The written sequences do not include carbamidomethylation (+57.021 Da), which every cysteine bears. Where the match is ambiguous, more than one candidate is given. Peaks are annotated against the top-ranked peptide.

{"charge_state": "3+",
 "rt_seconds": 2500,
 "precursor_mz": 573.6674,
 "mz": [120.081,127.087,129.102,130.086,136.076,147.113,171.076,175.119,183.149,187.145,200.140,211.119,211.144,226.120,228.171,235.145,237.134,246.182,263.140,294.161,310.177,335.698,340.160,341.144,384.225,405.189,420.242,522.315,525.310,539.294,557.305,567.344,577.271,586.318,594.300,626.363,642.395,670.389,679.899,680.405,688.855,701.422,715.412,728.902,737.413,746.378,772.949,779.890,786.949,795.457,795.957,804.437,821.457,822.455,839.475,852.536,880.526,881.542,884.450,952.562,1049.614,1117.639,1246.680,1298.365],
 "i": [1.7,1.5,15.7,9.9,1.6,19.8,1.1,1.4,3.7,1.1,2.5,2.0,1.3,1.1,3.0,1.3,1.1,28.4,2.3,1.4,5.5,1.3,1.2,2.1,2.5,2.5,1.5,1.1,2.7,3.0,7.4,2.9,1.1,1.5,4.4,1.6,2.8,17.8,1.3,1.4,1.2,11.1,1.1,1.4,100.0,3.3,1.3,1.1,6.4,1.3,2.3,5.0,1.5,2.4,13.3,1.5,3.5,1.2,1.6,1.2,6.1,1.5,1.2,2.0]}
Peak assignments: y1 +K 147.113, y2 +V 246.182, y5 +PQD 586.318, y7 +PR 839.475, y7 2+ 420.242, y8 +L 952.562, y9 +P 1049.614, y9 2+ 525.310, b5 557.305, b6 +L 670.389, b6 2+ 335.698, b7 2+ +P 384.225, b8 +L 880.526, b10 2+ +PR 567.344, b12 2+ +PQ 679.899, b13 2+ +D 737.413, b14 2+ +V 786.949, y1-H2O 129.102, y1-NH3 130.086, y2-H2O 228.171, y7-H2O 821.457, y7-NH3 822.455, b2-NH3 211.119, b3-NH3 340.160, b5-H2O 539.294, b13-NH3 2+ 728.902, a6 642.395, a8 852.536, LP-CO internal 183.149, LP internal 211.144, PQ internal 226.120, PQD internal 341.144, PRPQD internal 594.300, b12 2+ 13C 680.405
Proposed peptide: AREVTLPLPRPQDVK, very high
Chemical formula: C76H131N23O22; Precursor error: -2.1 ppm; Protein match: Collagen alpha-1(XII) chain (Col12a1, Q60847); Residues: 1559-1573; Protein's organism: Mus musculus

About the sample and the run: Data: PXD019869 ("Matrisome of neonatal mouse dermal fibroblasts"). Derived from Mus musculus. Sample conditions: material: extracellular matrix deposited by neonatal dermal fibroblasts; genotype: Spag17 heterozygous; extract: decellularized matrix, urea solubilized, deglycosylated, Lys-C/trypsin digest. Enzyme: trypsin. MS instrument: LTQ Orbitrap Velos.